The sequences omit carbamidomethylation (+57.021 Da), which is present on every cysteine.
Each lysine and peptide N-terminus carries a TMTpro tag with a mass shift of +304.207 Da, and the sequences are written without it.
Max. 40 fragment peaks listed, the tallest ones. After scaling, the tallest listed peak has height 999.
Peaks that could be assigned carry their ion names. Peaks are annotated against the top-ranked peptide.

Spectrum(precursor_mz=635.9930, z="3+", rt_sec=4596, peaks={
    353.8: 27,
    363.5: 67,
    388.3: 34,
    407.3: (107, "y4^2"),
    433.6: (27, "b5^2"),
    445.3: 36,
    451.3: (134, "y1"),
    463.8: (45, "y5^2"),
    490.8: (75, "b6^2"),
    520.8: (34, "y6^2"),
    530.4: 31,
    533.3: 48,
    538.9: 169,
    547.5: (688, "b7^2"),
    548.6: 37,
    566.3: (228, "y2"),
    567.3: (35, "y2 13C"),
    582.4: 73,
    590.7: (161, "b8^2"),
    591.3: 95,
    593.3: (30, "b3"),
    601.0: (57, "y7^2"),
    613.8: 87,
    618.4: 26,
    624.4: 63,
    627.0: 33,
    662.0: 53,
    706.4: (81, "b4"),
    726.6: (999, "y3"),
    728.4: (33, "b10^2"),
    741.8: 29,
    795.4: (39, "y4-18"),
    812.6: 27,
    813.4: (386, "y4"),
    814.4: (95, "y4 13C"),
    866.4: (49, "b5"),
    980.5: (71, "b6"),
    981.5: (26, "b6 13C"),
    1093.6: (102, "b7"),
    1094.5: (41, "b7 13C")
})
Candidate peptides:
1. SSNICNISCDK (high)
Molecular formula: C65[13C]14H134N18[15N]4O27S2 | Calculated mass: 1904.9581 Da | Mass error: -0.5 ppm | Share of listed intensity explained: 79% | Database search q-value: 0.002 | Neutral mass: 1904.957 Da

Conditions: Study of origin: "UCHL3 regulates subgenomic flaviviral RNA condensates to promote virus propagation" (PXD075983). Species of origin: Homo sapiens. Sample conditions: strain: HEK293; material: streptavidin pulldown of cell lysate; extract: biotinylated proteins (BASU proximity labelling, streptavidin enrichment); mixed conditions: ZIKV sfRNA-BoxB or control RNA motif, Zika virus or mock infection. Proteolytic enzyme: trypsin. Instrument: Q Exactive HF, CID. Fragment m/z values are accurate only to about 0.5.